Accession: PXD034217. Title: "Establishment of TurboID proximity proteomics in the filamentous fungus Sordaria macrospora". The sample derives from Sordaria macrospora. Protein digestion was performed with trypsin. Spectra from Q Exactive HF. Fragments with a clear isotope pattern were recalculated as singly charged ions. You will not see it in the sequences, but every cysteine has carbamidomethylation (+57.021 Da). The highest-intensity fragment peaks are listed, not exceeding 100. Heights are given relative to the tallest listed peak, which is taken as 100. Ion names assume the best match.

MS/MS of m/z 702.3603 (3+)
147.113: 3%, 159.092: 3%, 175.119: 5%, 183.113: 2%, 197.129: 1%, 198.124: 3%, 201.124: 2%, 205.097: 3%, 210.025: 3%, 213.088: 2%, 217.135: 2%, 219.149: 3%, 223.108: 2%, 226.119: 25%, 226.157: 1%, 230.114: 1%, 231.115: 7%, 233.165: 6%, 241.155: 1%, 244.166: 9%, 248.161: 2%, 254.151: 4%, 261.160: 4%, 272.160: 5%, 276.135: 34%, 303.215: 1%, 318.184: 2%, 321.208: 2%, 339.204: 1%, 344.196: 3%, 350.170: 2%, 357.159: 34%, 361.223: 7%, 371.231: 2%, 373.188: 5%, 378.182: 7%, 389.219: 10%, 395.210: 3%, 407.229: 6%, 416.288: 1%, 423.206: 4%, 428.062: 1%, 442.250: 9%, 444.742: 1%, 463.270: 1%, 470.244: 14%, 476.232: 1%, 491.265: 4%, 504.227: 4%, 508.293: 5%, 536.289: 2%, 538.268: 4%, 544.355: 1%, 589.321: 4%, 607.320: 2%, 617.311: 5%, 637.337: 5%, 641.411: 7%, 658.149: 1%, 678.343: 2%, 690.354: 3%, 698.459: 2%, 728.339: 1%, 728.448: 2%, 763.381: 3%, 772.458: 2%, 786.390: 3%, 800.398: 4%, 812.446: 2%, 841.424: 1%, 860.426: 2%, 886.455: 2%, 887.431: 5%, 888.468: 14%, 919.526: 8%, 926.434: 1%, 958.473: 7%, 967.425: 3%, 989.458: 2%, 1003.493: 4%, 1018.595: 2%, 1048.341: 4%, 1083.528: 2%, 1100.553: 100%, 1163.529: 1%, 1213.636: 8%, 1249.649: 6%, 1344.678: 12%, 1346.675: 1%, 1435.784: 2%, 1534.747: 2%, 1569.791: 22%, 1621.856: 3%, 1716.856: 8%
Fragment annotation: y1 +R at 175.119, y2 +K at 303.215, y5 +AGL at 544.355, y6 +P at 641.411, y6^2+ at 321.208, y7 +S at 728.448, y8 +C at 888.468, y8^2+ at 444.742, y9 +D at 1003.493, y10 +P at 1100.553, y11 +I at 1213.636, y11^2+ at 607.320, y12 +M at 1344.678, y14 +PQ at 1569.791, y15 +F at 1716.856, b3 +GAF at 276.135, b4 +L at 389.219, b5 +F at 536.289, y10-NH3 at 1083.528, a4 at 361.223, a5 at 508.293, int(PQ-CO) at 198.124, int(PD) at 213.088, int(PQ) at 226.119, int(FL-CO) at 233.165, int(FL) at 261.160, int(PAGL) at 339.204, int(PQM) at 357.159, int(FPQ) at 373.188, int(PQMI) at 470.244, int(FPQM) at 504.227
ID: GAFLFPQMIPDCSPAGLKR 99%
PTMs: only the fixed ones
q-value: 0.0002
Order not shown by the fragments: G1-F3, P6-Q7, A15-L17